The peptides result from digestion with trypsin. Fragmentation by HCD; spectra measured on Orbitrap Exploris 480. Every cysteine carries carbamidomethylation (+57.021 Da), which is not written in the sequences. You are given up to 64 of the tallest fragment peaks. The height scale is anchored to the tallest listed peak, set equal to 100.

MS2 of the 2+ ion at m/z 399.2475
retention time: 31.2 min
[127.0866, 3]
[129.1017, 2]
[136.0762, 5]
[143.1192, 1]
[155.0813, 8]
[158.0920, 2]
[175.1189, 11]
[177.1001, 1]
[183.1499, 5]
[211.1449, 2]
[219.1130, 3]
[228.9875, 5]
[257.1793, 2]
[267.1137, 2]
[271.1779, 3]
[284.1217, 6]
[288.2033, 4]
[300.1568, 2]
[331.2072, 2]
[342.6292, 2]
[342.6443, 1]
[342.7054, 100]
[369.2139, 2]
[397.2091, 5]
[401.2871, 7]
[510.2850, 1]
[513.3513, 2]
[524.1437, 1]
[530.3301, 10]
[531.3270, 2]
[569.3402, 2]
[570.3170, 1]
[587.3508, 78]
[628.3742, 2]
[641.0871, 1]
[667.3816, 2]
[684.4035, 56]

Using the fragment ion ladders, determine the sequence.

The precursor, m/z 399.2475 with charge state 2+, has neutral mass 796.480 Da.

Take water plus a proton (19.018) as the start and read the y series from the C-terminus:
y1 175.1189: +156.1011 = R
y2 288.2033: +113.0844 = L/I
y3 401.2871: +113.0838 = L/I
y4 530.3301: +129.0430 = E
y5 587.3508: +57.0207 = G
y6 684.4035: +97.0527 = P
Step from the last y ion to MH+: 113.08 = L/I

b series, N-terminal residue first, counted from a proton (1.007):
b2 211.1449: +210.1376 = possibly L/I + P
b? 397.2091: +186.0642 = possibly W, or A + D, or E + G
Going from the last b ion to the whole peptide (MH+ minus water): 382.27 = unidentified residues

For the matched peptide, IPGEIIR, the calculated mass is 796.481 Da. These steps cannot tell L from I.

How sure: firm
Peak annotations: y6 2+ = 342.7054; y5 = 587.3508; y6 = 684.4035; y1 = 175.1189; y4 = 530.3301; int. PG = 155.0813; y3 = 401.2871; int. PGE = 284.1217; b4 = 397.2091; a2 = 183.1499; y2 = 288.2033; y2-NH3 = 271.1779; int. PG-CO = 127.0866; a4 = 369.2139; y5-H2O = 569.3402; b2 = 211.1449; y6-NH3 = 667.3816; int. GEI = 300.1568; y1-NH3 = 158.0920